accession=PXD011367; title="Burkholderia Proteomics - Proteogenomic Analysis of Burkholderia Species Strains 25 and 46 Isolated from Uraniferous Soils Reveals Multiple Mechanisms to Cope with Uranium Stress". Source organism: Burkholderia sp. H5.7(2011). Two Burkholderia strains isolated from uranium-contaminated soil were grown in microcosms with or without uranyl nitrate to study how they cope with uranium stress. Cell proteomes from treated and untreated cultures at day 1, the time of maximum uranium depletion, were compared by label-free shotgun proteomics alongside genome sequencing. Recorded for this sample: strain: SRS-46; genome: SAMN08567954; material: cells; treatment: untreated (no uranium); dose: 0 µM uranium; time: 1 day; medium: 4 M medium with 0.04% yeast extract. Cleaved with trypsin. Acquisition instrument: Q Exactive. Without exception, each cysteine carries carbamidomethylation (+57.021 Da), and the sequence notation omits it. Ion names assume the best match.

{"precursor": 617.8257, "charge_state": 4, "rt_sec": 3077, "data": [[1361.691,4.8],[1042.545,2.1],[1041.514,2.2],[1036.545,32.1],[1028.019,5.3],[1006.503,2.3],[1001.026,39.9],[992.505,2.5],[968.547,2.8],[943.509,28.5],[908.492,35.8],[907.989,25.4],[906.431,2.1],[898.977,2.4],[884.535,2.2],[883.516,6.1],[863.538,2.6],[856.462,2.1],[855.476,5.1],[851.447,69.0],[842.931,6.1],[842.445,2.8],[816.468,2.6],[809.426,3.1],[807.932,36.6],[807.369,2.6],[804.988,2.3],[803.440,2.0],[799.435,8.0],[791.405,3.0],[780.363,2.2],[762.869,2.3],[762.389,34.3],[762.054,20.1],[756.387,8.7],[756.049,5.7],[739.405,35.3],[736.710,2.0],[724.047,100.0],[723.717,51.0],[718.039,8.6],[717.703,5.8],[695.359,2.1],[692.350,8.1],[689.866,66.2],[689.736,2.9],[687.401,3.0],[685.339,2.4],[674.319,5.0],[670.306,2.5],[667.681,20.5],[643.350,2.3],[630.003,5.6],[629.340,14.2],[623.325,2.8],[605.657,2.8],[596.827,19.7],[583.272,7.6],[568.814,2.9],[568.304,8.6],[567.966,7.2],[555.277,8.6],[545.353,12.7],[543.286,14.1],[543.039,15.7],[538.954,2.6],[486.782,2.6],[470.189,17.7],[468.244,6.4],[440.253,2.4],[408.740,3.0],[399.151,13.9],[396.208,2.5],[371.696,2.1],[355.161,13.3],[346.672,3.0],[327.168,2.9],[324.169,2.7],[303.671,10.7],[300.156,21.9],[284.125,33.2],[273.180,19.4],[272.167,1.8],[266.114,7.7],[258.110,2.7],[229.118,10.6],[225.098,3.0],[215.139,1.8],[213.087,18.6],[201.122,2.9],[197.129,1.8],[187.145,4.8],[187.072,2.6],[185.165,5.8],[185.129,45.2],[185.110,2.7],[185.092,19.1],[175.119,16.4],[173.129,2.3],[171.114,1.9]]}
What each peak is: 173.129 -> int. LS-CO; 175.119 -> y1; 185.092 -> int. DP-CO; 185.129 -> b2; 187.072 -> int. AD; 187.145 -> int. LT-CO; 197.129 -> int. LT-H2O; 201.122 -> int. LS; 213.087 -> int. DP; 215.139 -> int. LT; 225.098 -> int. SH; 229.118 -> int. ID; 258.110 -> int. ADA; 273.180 -> y4++; 284.125 -> int. DPA; 300.156 -> b3; 324.169 -> int. SHV; 355.161 -> int. PADA; 399.151 -> int. DPAD; 408.740 -> y7++; 440.253 -> a5; 468.244 -> b5; 486.782 -> y9++; 538.954 -> y14+++; 543.039 -> y20++++; 543.286 -> y20++++ 13C; 545.353 -> y4; 555.277 -> a6; 567.966 -> y15+++; 568.304 -> y15+++ 13C; 583.272 -> b6; 596.827 -> y11++; 605.657 -> y16+++; 629.340 -> y17+++; 643.350 -> y5-NH3; 667.681 -> y18+++; 689.866 -> y12++; 723.717 -> y20+++; 724.047 -> y20+++ 13C; 739.405 -> y13++; 762.054 -> y21+++; 762.389 -> y21+++ 13C; 799.435 -> y7-NH3; 807.932 -> y14++; 816.468 -> y7; 842.445 -> y15-H2O++; 842.931 -> y15-NH3++; 851.447 -> y15++; 898.977 -> y16-H2O++; 907.989 -> y16++; 908.492 -> y16++ 13C; 943.509 -> y17++; 992.505 -> y18-NH3++; 1001.026 -> y18++; 1028.019 -> y19-NH3++; 1036.545 -> y19++; 1361.691 -> y12-NH3
Interpretation: AIDPADALSHVWGYGVGVDLTRR, probability 0.99
PTMs: none | Molecular formula: C110H170N32O33 | Matched intensity: 85% | Bond coverage: 15 of 22 | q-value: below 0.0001